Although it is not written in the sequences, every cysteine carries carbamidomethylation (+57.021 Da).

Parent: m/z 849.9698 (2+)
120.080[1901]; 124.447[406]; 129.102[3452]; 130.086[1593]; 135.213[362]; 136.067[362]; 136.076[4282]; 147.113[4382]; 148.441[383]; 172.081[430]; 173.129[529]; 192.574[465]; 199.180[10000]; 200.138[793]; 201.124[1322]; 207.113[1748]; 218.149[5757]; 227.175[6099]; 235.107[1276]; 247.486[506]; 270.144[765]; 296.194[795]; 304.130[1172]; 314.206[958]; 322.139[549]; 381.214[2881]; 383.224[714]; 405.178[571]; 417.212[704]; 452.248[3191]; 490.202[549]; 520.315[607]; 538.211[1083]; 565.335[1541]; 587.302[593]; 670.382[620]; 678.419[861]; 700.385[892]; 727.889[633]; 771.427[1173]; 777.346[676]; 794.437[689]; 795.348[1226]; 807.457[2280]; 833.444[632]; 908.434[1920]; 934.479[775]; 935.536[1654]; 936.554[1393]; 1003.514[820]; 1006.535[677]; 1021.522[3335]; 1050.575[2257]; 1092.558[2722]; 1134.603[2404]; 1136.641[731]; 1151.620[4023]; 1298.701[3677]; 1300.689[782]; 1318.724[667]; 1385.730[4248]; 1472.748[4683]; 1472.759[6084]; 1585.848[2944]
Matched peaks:
ion	m/z
y1	147.11
y2	218.15
y3	381.21
y4	452.25
y5	565.34
y6	678.42
y7	807.46
y9	1050.58
y10	1151.62
y11	1298.70
y12	1385.73
y13	1472.76
y14	1585.85
b2	227.18
b3	314.21
b9	1021.52
b10	1134.60
b12	1318.72
y1-H2O	129.10
y1-NH3	130.09
y2-H2O	200.14
y2-NH3	201.12
y13-H2O++	727.89
b3-H2O	296.19
b4-H2O	383.22
b9-H2O	1003.51
a2	199.18
internal SF-CO	207.11
internal SF	235.11
internal SSF-H2O	304.13
internal SSF	322.14
immonium F	120.08
immonium Y	136.08
Candidates:
1. ILSSFTDKELLAYAK | firm, 99%
Calculated monoisotopic mass: 1697.9240 Da; Explained intensity: 75%; Backbone bonds with an ion: 13 of 14; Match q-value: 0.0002; Measured neutral mass: 1697.925 Da; Order not fixed by the main ion series: D7-K8

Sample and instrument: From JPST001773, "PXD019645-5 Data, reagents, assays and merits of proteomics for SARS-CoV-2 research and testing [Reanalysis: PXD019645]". Cell lysate digested and fractionated offline (about 48 fractions); fractions analysed by LC-MS/MS on an Orbitrap Fusion Lumos, processed with MaxQuant. The protease used was trypsin. Note that the instrument was Orbitrap Fusion Lumos.